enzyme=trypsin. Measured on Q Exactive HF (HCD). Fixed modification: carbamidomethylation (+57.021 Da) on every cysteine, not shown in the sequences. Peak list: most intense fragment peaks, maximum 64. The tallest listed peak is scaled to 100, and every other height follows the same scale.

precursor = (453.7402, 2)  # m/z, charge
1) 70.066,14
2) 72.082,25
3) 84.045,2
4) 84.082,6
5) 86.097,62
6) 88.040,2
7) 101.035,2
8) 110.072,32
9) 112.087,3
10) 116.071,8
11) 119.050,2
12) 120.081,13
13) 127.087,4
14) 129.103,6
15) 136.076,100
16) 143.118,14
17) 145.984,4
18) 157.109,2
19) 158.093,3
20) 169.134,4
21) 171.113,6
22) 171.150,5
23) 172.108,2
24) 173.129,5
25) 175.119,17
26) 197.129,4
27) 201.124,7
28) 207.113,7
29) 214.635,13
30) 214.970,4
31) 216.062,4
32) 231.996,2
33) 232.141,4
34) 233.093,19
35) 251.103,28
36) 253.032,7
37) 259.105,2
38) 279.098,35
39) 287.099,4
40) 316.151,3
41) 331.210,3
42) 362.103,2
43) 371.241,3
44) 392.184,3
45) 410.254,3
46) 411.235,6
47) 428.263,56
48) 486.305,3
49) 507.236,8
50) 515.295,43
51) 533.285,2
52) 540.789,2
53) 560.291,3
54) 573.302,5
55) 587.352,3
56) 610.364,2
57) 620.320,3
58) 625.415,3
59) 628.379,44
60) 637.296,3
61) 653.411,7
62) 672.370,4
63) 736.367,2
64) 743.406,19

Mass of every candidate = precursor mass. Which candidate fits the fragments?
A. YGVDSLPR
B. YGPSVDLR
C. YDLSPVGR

Pick C, YDLSPVGR. Ion matches (b and y): 2 for A, 2 for B and 10 for C.

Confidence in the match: 0.99
Fragment ions: 175.119 -> y1, 232.141 -> y2, 331.210 -> y3, 428.263 -> y4, 214.635 -> y4(2+), 515.295 -> y5, 628.379 -> y6, 743.406 -> y7, 279.098 -> b2, 392.184 -> b3, 157.109 -> y1-H2O, 158.093 -> y1-NH3, 410.254 -> y4-H2O, 411.235 -> y4-NH3, 610.364 -> y6-H2O, 251.103 -> a2, 169.134 -> int(PV-CO), 173.129 -> int(LS-CO), 197.129 -> int(PV), 201.124 -> int(LS), 316.151 -> int(DLS), 70.066 -> imm(P), 72.082 -> imm(V), 86.097 -> imm(L/I), 88.040 -> imm(D), 112.087 -> imm(R-NH3), 136.076 -> imm(Y)